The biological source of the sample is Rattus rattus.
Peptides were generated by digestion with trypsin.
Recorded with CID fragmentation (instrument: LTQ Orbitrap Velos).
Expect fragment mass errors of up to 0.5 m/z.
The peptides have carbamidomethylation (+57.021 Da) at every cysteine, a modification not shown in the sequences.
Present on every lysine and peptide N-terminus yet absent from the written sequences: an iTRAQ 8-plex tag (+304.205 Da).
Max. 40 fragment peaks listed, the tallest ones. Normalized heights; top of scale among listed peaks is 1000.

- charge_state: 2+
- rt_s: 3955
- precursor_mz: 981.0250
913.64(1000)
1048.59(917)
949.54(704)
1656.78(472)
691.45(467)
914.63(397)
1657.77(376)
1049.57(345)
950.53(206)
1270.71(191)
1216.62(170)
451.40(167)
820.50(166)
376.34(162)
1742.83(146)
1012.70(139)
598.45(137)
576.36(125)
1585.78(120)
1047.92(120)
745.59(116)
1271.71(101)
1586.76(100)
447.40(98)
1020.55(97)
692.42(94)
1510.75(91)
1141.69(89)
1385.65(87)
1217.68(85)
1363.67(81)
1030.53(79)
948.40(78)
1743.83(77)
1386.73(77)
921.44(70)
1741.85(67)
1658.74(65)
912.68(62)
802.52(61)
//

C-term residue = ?
Lysine, K.

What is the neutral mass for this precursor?
Applying (m/z − 1.00728) × 2 yields 1960.035 Da.

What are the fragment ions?
  451.40 y1 +K
  598.45 y2 +F
  745.59 y3 +F
  913.64 y5 +PA
  1012.70 y6 +V
  1141.69 y7 +E
  1270.71 y8 +E
  1385.65 y9 +D
  1585.78 y11 +AE
  376.34 b1 +A
  447.40 b2 +A
  576.36 b3 +E
  691.45 b4 +D
  820.50 b5 +E
  949.54 b6 +E
  1048.59 b7 +V
  1216.62 b9 +PA
  1363.67 b10 +F
  1510.75 b11 +F
  802.52 b5-H2O
  1030.53 b7-H2O
  921.44 a6
  1020.55 a7
  692.42 b4 isotope
  914.63 y5 isotope
  950.53 b6 isotope
  1049.57 b7 isotope
  1217.68 b9 isotope
  1271.71 y8 isotope
  1386.73 y9 isotope
  1586.76 y11 isotope

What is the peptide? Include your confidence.
AAEDEEVPAFFK (confident, 99%)

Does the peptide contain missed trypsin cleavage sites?
None.

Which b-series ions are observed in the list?
b1, b2, b3, b4, b5, b6, b7, b9, b10 and b11.

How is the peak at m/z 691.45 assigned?
The annotation at m/z 691.45 is b4, which stands for the first 4 residues (AAED), charge 1+.